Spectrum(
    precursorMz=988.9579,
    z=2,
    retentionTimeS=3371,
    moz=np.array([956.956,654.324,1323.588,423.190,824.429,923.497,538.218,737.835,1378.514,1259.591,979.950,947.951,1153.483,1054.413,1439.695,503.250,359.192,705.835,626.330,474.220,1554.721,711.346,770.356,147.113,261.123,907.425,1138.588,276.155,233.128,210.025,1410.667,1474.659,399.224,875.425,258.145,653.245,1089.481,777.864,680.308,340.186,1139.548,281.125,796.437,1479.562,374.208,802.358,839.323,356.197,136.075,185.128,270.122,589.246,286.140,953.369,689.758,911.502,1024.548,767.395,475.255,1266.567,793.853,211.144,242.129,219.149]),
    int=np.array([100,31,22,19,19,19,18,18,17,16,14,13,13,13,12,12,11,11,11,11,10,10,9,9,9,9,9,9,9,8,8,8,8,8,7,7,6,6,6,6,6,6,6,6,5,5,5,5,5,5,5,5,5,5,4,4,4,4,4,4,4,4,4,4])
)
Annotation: {"147.113": "y1", "276.155": "y2", "423.190": "y3", "1474.659": "y12", "737.835": "y12++", "802.358": "y13++", "907.425": "y15++", "261.123": "b2", "374.208": "b3", "503.250": "b4", "1554.721": "b13", "777.864": "b13++", "258.145": "y2-H2O", "359.192": "y3-CH4SO", "1410.667": "y12-CH4SO", "705.835": "y12-CH4SO++", "770.356": "y13-CH4SO++", "875.425": "y15-CH4SO++", "356.197": "b3-H2O", "233.128": "a2", "475.255": "a4", "956.956": "prec-CH4SO++", "979.950": "prec-H2O++", "340.186": "int. PIE", "136.075": "immonium Y"}
Call: YPIEHGIVTNWDEM[Oxidation]EK
Certainty: 0.65
Other candidates: YPIEHGIVTNWEDM[Oxidation]EK [0.15]
The order of two neighbouring residues is in doubt.
Measured neutral mass: 1975.901 Da

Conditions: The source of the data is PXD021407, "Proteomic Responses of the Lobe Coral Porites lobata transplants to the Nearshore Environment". This sample is of Porites lobata origin. Sample conditions: material: coral fragment; extract: host S9 post-mitochondrial protein fraction, tryptic digest. The sample was digested using trypsin. Fragmentation: HCD; instrument: Q Exactive.